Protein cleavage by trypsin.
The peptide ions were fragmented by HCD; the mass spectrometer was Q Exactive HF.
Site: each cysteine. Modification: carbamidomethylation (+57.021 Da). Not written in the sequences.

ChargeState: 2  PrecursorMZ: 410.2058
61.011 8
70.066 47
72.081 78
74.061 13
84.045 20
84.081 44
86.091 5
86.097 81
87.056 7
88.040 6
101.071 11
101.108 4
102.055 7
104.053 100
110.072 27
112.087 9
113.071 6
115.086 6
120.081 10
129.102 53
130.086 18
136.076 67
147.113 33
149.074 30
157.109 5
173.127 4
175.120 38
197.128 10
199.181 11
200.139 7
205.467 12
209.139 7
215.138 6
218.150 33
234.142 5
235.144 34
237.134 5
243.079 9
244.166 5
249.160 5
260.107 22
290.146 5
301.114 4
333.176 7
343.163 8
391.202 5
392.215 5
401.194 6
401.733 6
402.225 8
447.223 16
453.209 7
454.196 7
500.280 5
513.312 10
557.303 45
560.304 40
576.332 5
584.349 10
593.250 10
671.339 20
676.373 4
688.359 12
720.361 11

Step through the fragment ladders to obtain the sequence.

A precursor at m/z 410.2058 with charge 2+ means a neutral mass of 818.397 Da.

y ions, from the C-terminus, starting at water plus a proton (19.018):
y1 147.113: +128.095 = K
y2 218.150: +71.037 = A
y3 333.176: +115.026 = D
y4 447.223: +114.047 = N
y5 560.304: +113.081 = L/I
y6 688.359: +128.055 = Q
The last y ion falls 131.05 short of MH+, which corresponds to M

Match: MQINDAK, calculated mass 818.396 Da. The ladders do not distinguish L from I.

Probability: 99%
Peaks accounted for: 84.045 -> Q-NH3 immonium | 84.081 -> K-NH3 immonium | 86.097 -> L/I immonium | 87.056 -> N immonium | 88.040 -> D immonium | 101.071 -> Q immonium | 101.108 -> K immonium | 104.053 -> M immonium | 129.102 -> y1-H2O | 130.086 -> y1-NH3 | 147.113 -> y1 | 200.139 -> y2-H2O | 218.150 -> y2 | 243.079 -> b2-NH3 | 260.107 -> b2 | 301.114 -> NDA internal | 333.176 -> y3 | 343.163 -> IND internal | 447.223 -> y4 | 560.304 -> y5 | 671.339 -> y6-NH3 | 688.359 -> y6